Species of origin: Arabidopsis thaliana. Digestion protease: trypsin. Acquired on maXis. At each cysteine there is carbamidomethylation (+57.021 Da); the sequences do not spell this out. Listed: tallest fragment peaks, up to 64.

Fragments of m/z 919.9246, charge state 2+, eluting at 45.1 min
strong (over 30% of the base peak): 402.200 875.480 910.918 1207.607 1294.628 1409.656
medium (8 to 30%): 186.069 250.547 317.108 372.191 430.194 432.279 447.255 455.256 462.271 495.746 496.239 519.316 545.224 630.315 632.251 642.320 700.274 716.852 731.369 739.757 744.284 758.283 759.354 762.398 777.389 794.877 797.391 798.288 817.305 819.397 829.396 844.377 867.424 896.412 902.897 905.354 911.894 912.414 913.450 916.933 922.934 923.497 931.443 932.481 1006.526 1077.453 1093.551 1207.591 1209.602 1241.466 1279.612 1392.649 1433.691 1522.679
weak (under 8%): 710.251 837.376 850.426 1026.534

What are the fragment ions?
432.279 y4, 519.316 y5 +S, 762.398 y7 +EN, 875.480 y8 +L, 1006.526 y9 +M, 1093.551 y10 +S, 1207.591 y11 +N, 1294.628 y12 +S, 1409.656 y13 +D, 317.108 b3 +SDN, 430.194 b4 +I, 545.224 b5 +D, 632.251 b6 +S, 1077.453 b10, 1392.649 y13-17, 402.200 a4, 910.918 precursor-18^2+

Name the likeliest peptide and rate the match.
SDNIDSNSMLENSLTAK (confidence 0.99)

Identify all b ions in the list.
b3, b4, b5, b6 and b10.